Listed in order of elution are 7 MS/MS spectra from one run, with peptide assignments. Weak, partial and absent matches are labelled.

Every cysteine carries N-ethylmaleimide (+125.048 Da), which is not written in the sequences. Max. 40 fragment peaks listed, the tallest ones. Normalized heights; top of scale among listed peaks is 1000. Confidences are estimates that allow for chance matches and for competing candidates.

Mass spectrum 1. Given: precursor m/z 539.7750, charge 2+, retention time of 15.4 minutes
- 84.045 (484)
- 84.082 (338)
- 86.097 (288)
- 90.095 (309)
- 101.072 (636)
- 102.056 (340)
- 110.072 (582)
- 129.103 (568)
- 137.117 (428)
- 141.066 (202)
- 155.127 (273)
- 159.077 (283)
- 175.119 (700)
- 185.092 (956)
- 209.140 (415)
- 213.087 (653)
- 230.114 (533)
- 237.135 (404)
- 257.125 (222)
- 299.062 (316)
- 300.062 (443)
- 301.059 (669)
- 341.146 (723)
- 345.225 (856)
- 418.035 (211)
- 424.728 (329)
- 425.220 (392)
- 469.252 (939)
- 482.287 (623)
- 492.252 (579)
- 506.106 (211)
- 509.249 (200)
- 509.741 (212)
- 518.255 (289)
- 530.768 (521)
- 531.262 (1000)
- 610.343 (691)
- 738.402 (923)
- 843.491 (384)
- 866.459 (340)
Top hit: (+26.02)-DAQQQHGLR
Confidence in the match: probable, 85%
Next best: something unlisted (outside chance, 15%)
Fragment assignments: 531.262 [precursor-NH3++], 185.092 [a2], 469.252 [y8++], 738.402 [y6], 345.225 [y3], 341.146 [b3], 175.119 [y1], 610.343 [y5], 213.087 [b2], 101.072 [immonium Q], 482.287 [y4], 110.072 [immonium H], 530.768 [precursor-H2O++], 84.045 [immonium Q-NH3], 425.220 [y7-NH3++], 866.459 [y7], 86.097 [immonium L/I], 257.125 [int QQ]

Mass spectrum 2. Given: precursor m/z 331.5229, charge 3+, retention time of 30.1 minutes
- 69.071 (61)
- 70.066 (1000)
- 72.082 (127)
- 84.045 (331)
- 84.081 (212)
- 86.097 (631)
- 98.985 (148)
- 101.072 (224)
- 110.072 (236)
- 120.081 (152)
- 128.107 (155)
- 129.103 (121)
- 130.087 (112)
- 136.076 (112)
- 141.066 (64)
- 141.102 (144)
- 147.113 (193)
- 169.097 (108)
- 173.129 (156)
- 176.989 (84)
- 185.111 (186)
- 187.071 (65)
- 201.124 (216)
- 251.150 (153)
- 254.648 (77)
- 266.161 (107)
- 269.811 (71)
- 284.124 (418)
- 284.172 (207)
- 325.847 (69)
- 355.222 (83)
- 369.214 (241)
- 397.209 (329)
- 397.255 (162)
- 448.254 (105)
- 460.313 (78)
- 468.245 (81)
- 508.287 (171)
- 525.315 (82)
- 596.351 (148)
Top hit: PADIAQLHK
Confidence in the match: secure, 99%
Next best: none close
Fragment assignments: 70.066 [immonium P], 86.097 [immonium L/I], 284.124 [b3], 84.045 [immonium Q-NH3], 397.209 [b4], 369.214 [a4], 110.072 [immonium H], 101.072 [immonium Q], 84.081 [immonium K-NH3], 284.172 [y2], 147.113 [y1], 508.287 [y4-NH3], 397.255 [y3], 251.150 [int LH], 596.351 [y5], 141.102 [a2], 129.103 [y1-H2O], 130.087 [y1-NH3], 169.097 [b2], 266.161 [y2-H2O], 448.254 [y8++], 355.222 [y6++], 525.315 [y4], 468.245 [b5], 254.648 [y4-NH3++], 325.847 [precursor-NH3+++], 187.071 [int AD]

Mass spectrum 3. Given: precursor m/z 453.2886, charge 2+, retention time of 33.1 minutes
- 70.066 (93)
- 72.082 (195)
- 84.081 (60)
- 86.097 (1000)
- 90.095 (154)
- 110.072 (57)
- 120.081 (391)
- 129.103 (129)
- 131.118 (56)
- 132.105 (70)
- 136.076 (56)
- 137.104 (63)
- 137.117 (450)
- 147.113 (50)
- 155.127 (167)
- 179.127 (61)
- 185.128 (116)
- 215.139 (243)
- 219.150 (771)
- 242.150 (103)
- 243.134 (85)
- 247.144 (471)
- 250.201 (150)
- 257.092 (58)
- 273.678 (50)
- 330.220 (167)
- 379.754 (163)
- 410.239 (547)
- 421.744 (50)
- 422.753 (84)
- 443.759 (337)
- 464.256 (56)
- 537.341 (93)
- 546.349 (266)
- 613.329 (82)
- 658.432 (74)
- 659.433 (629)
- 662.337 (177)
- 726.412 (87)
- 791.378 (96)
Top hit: FVLK(+8.01)PQR(+10.01)
Confidence in the match: secure, 99%
Next best: none close
Fragment assignments: 86.097 [immonium L/I], 219.150 [a2], 659.433 [y5], 410.239 [y3], 247.144 [b2], 120.081 [immonium F], 546.349 [y4], 72.082 [immonium V], 330.220 [y5++], 379.754 [y6++], 250.201 [int LK(+8.01)], 185.128 [y1], 70.066 [immonium P], 273.678 [y4++]

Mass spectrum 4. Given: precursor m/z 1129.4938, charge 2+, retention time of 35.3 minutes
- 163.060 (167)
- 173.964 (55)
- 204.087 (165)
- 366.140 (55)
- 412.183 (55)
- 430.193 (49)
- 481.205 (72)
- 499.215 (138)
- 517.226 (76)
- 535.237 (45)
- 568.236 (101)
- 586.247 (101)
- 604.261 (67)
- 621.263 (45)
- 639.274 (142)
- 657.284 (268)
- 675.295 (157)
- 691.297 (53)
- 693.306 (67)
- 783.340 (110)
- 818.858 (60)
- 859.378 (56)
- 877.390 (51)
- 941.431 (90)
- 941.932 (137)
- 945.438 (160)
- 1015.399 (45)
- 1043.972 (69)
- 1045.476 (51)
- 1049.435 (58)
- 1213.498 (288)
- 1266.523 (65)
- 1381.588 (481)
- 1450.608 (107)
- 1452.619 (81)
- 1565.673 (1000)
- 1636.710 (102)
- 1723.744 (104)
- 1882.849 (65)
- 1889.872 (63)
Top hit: STTSSASAP(+15.99)APAPTSSTDEENHP
Confidence in the match: uncertain, 40%
Next best: something unlisted (uncertain, 60%)
Fragment assignments: 1565.673 [y15], 1381.588 [y13], 1213.498 [y11], 675.295 [b8-H2O], 783.340 [y15++], 1723.744 [y17], 1636.710 [y16], 1452.619 [y14], 517.226 [b6-H2O], 693.306 [b8], 604.261 [b7-H2O], 1266.523 [y12-H2O], 818.858 [y16++], 859.378 [b10-H2O], 691.297 [y13++], 1045.476 [b12], 877.390 [b10], 1015.399 [y9], 535.237 [b6]

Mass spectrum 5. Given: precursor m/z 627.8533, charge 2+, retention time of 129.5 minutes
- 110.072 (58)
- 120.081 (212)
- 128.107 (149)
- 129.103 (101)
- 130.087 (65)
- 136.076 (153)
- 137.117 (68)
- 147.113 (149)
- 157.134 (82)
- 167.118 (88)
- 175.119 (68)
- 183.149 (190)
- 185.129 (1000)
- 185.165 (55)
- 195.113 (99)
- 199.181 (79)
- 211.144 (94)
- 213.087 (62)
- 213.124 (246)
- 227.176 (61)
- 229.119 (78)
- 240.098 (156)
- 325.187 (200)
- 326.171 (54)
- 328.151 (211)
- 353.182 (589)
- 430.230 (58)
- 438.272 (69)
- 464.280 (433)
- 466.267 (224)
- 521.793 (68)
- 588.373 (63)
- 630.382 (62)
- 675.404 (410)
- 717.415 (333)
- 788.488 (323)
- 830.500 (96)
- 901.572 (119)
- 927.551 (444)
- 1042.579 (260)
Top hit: (+42.01)-GIDPISLDALAK
Confidence in the match: uncertain, 60%
Next best: something unlisted (uncertain, 40%)
Fragment assignments: 185.129 [a2], 927.551 [y9], 464.280 [y9++], 717.415 [y7], 1042.579 [y10], 213.124 [b2], 328.151 [b3], 183.149 [int PI-CO], 147.113 [y1], 129.103 [y1-H2O], 195.113 [b2-H2O], 830.500 [y8], 211.144 [int PI], 229.119 [int ID], 521.793 [y10++], 130.087 [y1-NH3], 630.382 [y6], 213.087 [int DP], 326.171 [int IDP]

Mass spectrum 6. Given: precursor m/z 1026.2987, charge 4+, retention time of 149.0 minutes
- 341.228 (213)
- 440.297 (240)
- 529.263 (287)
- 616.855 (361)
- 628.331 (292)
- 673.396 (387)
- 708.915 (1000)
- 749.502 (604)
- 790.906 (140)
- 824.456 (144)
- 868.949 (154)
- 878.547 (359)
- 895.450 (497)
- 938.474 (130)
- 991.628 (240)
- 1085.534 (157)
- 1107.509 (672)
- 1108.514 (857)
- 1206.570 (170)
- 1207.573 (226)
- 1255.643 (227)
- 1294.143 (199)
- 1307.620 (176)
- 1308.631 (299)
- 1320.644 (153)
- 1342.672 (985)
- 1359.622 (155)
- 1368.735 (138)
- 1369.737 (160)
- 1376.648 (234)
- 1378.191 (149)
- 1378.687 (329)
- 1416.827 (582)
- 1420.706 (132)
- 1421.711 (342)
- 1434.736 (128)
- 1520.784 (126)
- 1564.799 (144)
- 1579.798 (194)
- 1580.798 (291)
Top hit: VTGSVIKLPEHALAPPSGGDEETPVHIIGLFYSVQSAQR picked at isotope +2
Confidence in the match: uncertain, 60%
Next best: something unlisted (uncertain, 40%)
Fragment assignments: 708.915 [b14++], 1342.672 [y25++], 1416.827 [b14], 895.450 [y25+++], 673.396 [b13++], 616.855 [b12++], 878.547 [b9-NH3], 1378.687 [y26++ isotope], 628.331 [y11++], 1255.643 [y11], 1294.143 [y24++], 1369.737 [y12 isotope], 1085.534 [y9], 1378.191 [y26++], 1368.735 [y12], 938.474 [y8], 1434.736 [y27++]

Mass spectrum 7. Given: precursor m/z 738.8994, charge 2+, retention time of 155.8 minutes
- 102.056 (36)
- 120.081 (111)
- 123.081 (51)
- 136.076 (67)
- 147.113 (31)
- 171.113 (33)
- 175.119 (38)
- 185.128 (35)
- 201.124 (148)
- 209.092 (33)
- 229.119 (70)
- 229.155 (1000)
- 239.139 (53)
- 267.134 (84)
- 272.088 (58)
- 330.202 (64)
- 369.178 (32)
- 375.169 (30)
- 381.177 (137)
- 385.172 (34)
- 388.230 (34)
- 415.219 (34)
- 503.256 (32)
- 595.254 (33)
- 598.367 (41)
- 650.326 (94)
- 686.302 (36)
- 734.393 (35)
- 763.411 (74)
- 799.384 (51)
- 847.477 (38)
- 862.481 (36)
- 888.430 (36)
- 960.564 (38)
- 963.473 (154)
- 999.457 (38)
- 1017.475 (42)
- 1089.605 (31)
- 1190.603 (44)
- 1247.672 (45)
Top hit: DLSAELLFVLCK picked at isotope +1
Confidence in the match: probable, 95%
Next best: none close
Fragment assignments: 201.124 [a2], 120.081 [immonium F], 229.119 [b2], 1247.672 [y10], 960.564 [y7], 847.477 [y6], 102.056 [immonium E], 734.393 [y5], 369.178 [b4-H2O], 1089.605 [y8], 147.113 [y1], 375.169 [y2]

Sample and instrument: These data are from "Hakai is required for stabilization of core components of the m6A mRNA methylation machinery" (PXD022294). The sample derives from Drosophila melanogaster. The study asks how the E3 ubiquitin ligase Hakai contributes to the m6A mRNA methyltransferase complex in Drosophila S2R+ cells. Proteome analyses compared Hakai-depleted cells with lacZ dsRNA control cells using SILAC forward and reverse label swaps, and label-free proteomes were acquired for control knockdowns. Sample details: strain: S2R+; material: cells; silac mix: Hakai knockdown (heavy) vs lacZ control knockdown (light), forward. Proteins were subjected to digestion with trypsin. The peptide ions were fragmented by HCD; the mass spectrometer was Q Exactive Plus.